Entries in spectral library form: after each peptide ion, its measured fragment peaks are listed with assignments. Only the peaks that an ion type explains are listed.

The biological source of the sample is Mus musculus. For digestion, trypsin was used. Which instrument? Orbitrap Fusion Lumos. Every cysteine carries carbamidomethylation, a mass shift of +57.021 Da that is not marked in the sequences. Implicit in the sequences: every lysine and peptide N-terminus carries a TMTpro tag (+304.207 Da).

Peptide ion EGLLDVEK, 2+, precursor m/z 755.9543
305.215=273 intact tag
406.269=74 a1
434.259=414 b1
451.323=441 y1
491.283=287 b2
562.348=73 y2-H2O
576.371=232 a3
580.364=289 y2
604.366=512 b3
679.432=447 y3
689.454=65 a4
717.452=297 b4
794.454=260 y4
832.474=999 b5
907.549=159 y5
931.545=242 b6
1060.586=198 b7
1077.649=162 y7
Confidence: very strong

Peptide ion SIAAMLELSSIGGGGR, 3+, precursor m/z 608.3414
102.056=55 imm(E)
104.053=300 imm(M)
158.093=48 y1-NH3
175.120=79 y1
215.141=51 internal-LE-CO
243.135=98 internal-LE
305.216=56 intact tag
329.158=38 y4-NH3
346.184=63 y4
386.179=88 y5-NH3
392.248=79 b1
403.207=307 y5
505.333=117 b2
516.292=110 y6
548.378=38 a3
576.370=390 b3
603.321=215 y7
619.409=48 a4
647.407=999 b4
690.356=442 y8
750.458=60 a5
778.448=779 b5
803.438=203 y9
891.531=85 b6
914.475=37 y10-H2O
932.486=160 y10
1020.587=96 b7
1045.565=39 y11
Confidence: very strong

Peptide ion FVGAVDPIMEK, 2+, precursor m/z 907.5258
120.082=174 imm(F)
183.151=100 internal-PI-CO
211.146=131 internal-PI
305.215=560 intact tag
424.287=337 a1
451.328=548 y1
452.284=877 b1
523.358=107 a2
551.355=412 b2
580.366=323 y2
608.377=377 b3
651.416=280 a4
679.412=681 b4
711.407=498 y3
750.489=91 a5
778.488=341 b5
893.506=977 b6
921.544=999 y5
1036.571=219 y6
1103.646=116 b8
Confidence: very strong

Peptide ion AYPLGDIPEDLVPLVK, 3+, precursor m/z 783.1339
183.150=256 internal-PL-CO
199.109=101 internal-PE-CO
201.124=40 internal-DI-CO
211.145=151 internal-PL
227.103=145 internal-PE
229.120=44 internal-DI
305.216=71 intact tag
342.131=982 internal-PED
376.252=259 b1
380.767=60 y4 2+
383.197=156 internal-PLGD
451.322=482 y1
455.216=225 internal-DIPE
511.324=67 a2
539.317=685 b2
550.391=374 y2
663.475=134 y3
721.456=32 a4
749.455=110 b4
760.528=906 y4
806.475=35 b5
921.504=999 b6
1006.589=100 a7
1034.589=357 b7
Confidence: very strong